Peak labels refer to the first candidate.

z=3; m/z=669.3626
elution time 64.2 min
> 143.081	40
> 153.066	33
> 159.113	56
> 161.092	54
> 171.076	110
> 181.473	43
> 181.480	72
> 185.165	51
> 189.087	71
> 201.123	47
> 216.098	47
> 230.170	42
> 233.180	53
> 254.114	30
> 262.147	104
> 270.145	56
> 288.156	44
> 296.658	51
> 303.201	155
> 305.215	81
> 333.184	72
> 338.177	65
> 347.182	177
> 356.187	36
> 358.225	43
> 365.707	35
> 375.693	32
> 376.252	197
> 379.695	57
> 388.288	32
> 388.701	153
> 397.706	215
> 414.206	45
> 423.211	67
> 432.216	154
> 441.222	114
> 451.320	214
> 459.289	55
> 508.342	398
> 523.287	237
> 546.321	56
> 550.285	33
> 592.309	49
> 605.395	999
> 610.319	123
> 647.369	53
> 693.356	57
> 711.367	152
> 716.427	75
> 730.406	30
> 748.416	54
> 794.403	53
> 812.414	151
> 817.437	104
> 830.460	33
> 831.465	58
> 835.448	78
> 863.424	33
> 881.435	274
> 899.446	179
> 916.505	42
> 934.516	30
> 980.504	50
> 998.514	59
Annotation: int ST-CO at 161.092, int ST-H2O at 171.076, int ST at 189.087, int VT at 201.123, int SQ at 216.098, int TSV-H2O at 270.145, int TSV at 288.156, y3²⁺ at 303.201, intact tag at 305.215, b1 at 376.252, y1 at 451.320, b2-CH4SO at 459.289, y2 at 508.342, b2 at 523.287, b3-CH4SO at 546.321, b3-H2O at 592.309, y3 at 605.395, b3 at 610.319, b4-CH4SO at 647.369, b4-H2O at 693.356, b4 at 711.367, y4-NH3 at 716.427, b5-CH4SO at 748.416, b5-H2O at 794.403, b5 at 812.414, b6-CH4SO at 835.448, b6-H2O at 881.435, b6 at 899.446, b7-CH4SO at 934.516, b7-H2O at 980.504, b7 at 998.514
Proposed peptide: [TMTpro]-AM[Oxidation]STTSVTSSQPGK[TMTpro] - confident
Theoretical neutral mass: 2005.0647 Da
Protein's organism: Mus musculus
Observed mass: 2005.066 Da

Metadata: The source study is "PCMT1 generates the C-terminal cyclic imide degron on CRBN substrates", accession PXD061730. The study covers Homo sapiens and Mus musculus. The sample: run type: fraction series; material: hippocampus; tmt channels: wild type and Crbn knockout mice (4 each); fraction: 7. The protease here was trypsin. Instrument used: Orbitrap Eclipse. Fragmentation used: HCD.